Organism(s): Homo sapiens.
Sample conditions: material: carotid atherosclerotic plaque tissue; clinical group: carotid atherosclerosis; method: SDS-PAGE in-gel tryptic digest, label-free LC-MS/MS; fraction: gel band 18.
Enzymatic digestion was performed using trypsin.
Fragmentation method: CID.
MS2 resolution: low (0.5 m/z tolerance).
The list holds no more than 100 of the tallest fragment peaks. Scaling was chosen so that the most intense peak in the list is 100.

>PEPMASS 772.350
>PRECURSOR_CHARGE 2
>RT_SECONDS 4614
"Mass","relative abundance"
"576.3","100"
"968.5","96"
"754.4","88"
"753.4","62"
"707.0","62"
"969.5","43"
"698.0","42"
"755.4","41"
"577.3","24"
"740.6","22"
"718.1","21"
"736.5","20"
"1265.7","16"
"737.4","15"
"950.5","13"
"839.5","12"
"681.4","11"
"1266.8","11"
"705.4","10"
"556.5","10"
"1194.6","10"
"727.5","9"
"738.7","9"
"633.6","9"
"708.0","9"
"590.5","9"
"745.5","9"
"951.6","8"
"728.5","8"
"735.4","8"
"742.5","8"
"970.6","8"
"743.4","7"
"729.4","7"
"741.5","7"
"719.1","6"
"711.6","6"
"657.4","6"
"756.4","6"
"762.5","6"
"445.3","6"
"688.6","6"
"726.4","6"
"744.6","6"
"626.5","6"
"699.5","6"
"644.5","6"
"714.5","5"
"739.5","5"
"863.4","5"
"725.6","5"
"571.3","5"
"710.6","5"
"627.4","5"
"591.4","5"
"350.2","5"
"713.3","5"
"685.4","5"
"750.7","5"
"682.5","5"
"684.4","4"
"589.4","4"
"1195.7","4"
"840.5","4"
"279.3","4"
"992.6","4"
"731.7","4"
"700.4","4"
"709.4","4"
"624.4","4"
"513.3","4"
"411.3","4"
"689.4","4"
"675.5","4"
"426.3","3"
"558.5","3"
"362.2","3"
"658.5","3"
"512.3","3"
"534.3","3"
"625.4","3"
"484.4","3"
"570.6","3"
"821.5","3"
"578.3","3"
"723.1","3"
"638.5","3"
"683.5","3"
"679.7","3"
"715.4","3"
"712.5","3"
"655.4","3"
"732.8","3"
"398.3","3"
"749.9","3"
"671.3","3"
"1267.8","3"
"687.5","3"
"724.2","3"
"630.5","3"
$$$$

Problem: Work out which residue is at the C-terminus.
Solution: L/I = leucine or isoleucine.

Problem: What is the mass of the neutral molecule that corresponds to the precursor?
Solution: It comes to 1542.685 Da, via (m/z − 1.00728) × 2.

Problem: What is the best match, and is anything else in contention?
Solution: VHVSEEGTEPEAM(ox)L
Match confidence: confident, 99%
Next best: -

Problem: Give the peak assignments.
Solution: {"y2": 279.3, "y3": 350.2, "y5": 576.3, "y6": 705.4, "y8": 863.4, "y9": 992.6, "b6": 681.4, "b8": 839.5, "b9": 968.5, "b11": 1194.6, "b12": 1265.7, "b12++": 633.6, "b13++": 707.0, "b5-H2O": 534.3, "b8-H2O": 821.5, "b9-H2O": 950.5, "y5 M+1": 577.3, "b6 M+1": 682.5, "b8 M+1": 840.5, "b9-H2O M+1": 951.6, "b9 M+1": 969.5, "b11 M+1": 1195.7, "b12 M+1": 1266.8}

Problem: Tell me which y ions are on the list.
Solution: y2, y3, y5, y6, y8 and y9.